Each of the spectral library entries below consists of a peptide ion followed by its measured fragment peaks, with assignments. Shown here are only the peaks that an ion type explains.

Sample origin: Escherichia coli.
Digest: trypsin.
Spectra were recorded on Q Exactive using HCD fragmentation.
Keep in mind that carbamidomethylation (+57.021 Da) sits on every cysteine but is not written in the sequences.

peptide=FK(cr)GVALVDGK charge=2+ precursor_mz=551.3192
101.108 2 imm. K
120.081 100 imm. F
129.102 16 y1-H2O
130.087 1 y1-NH3
147.113 6 y1
157.098 2 int. GV
171.114 2 int. VA
185.129 3 int. AL
186.124 5 y2-H2O
187.108 2 y2-NH3
204.134 31 y2
228.134 22 int. GVA
254.150 2 int. K(cr)G
284.197 5 int. VAL
301.150 3 y3-H2O
319.161 31 y3
327.170 8 b2-NH3
341.218 18 int. GVAL
344.198 23 b2
353.218 9 int. K(cr)GV
399.226 2 int. ALVD
401.219 15 b3
418.229 16 y4
424.258 2 int. K(cr)GVA
477.784 7 y9 2+
500.288 2 b4
531.316 12 y5
571.322 2 b5
602.352 22 y6
701.418 5 y7
740.431 2 y8-H2O
758.441 65 y8
954.556 6 y9
Confidence: very high, 99%

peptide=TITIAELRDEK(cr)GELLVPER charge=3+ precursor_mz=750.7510
102.055 3 imm. E
158.093 2 y1-NH3
175.119 18 y1
185.129 2 int. IA
187.071 2 int. GE
187.144 100 a2
197.129 4 b2-H2O
199.107 3 int. PE-CO
199.181 2 int. LL-CO
215.139 33 b2
227.103 3 int. PE
227.175 2 int. LL
254.150 2 int. K(cr)G
298.176 15 b3-H2O
316.187 12 b3
326.170 2 int. EK(cr)
384.188 7 y3-NH3
401.215 20 y3
411.261 4 b4-H2O
500.283 11 y4
613.367 12 y5
726.454 7 y6
754.909 4 y12 2+
811.448 11 y13 2+
855.487 2 y7
911.489 32 y15 2+
968.031 14 y16 2+
1009.548 3 y17-H2O 2+
1018.556 50 y17 2+
1108.640 2 y9
Confidence: very high, 99%

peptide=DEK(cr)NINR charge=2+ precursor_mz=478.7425
102.055 16 imm. E
112.087 5 imm. R-NH3
158.092 5 y1-NH3
175.119 62 y1
217.082 53 a2
272.135 8 y2-NH3
289.163 35 y2
402.246 30 y3
423.187 6 b3-H2O
441.197 19 b3
499.263 8 y4-NH3
516.290 100 y4
712.404 84 y5
Confidence: very high, 99%

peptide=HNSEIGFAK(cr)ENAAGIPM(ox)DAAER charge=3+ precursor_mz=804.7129
104.053 7 imm. M
110.072 33 imm. H
120.081 16 imm. F
158.093 7 y1-NH3
175.119 31 y1
226.083 8 b4-NH3 2+
242.150 4 int. AGI
252.110 23 b2
268.166 15 int. GIP
304.162 4 y2
315.131 9 int. ENA
371.180 12 y7-CH4SO 2+
397.207 4 int. AK(cr)E
403.179 73 y7 2+
440.212 10 int. K(cr)EN
446.236 29 y4
468.183 13 b4
511.252 8 int. AK(cr)EN
561.262 13 y5
581.268 23 b5
638.286 9 b6
648.306 4 b11 2+
674.821 14 b12-H2O 2+
683.824 64 b12 2+
708.297 4 y6
741.352 100 y7-CH4SO
785.357 28 b7
828.395 8 a8
856.395 37 b8
911.457 36 y9-CH4SO
975.455 38 y9
1046.493 19 y10
1052.518 23 b9
1181.548 7 b10
1494.690 16 b14
Confidence: very high, 99%